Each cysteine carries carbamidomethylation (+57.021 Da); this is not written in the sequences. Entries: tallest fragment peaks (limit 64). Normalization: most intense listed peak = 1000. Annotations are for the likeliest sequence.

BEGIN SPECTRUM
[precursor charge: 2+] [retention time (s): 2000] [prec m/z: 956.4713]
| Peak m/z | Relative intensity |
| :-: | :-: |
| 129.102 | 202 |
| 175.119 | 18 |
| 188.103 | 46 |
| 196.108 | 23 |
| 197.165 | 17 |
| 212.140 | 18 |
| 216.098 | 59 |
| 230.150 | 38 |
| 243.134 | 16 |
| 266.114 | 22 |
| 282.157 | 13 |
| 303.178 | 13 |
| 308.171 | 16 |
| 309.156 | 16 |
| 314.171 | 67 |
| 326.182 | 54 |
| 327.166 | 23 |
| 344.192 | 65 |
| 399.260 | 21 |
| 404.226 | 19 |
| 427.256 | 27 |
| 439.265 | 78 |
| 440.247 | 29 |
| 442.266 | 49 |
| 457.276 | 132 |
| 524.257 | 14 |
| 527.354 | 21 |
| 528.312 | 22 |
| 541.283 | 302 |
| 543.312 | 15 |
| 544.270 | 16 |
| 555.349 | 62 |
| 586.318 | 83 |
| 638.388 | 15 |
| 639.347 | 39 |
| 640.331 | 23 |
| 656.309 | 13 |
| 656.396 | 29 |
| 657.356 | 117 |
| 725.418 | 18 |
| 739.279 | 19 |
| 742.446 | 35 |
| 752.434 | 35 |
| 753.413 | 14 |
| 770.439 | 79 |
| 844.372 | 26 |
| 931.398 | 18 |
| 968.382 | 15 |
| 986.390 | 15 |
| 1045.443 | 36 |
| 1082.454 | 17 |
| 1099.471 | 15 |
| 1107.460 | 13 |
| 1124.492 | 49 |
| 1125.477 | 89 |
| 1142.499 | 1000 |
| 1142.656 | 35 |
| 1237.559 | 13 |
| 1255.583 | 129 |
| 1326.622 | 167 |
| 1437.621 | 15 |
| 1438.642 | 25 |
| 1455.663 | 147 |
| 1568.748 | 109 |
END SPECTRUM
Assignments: 175.119 y1, 188.103 a2, 212.140 TK-H2O internal, 216.098 b2, 230.150 TK internal, 243.134 LE internal, 303.178 y2, 314.171 LEA internal, 326.182 b3-H2O, 327.166 b3-NH3, 344.192 b3, 404.226 y3, 427.256 LEAI internal, 439.265 b4-H2O, 440.247 b4-NH3, 442.266 KLEA internal, 457.276 b4, 524.257 y4-NH3, 541.283 y4, 586.318 b5, 639.347 b6-H2O, 640.331 b6-NH3, 656.309 y5, 657.356 b6, 742.446 a7, 752.434 b7-H2O, 753.413 b7-NH3, 770.439 b7, 844.372 y7, 931.398 y8, 1045.443 y9, 1124.492 y10-H2O, 1125.477 y10-NH3, 1142.499 y10, 1255.583 y11, 1326.622 y12, 1438.642 y13-NH3, 1455.663 y13, 1568.748 y14
Proposed peptide: NTKLEAIPNSGMDHTQR
How sure: almost certain, 99%
Chemical formula: C78H130N26O28S
Monoisotopic mass: 1910.9269 Da
Error: +0.6 ppm
Matched intensity: 83%
Residues whose order the peaks leave open: N1-T2, G11-M12

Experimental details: Origin (species): Homo sapiens. Conditions of this sample: clinical group: histologically normal; time: adult; material: spinal cord; extract: basic reversed-phase peptide fractionation; method: basic reversed-phase fractionation, LTQ Orbitrap Elite; fraction: 02. Digestion: trypsin. Fragmented by HCD.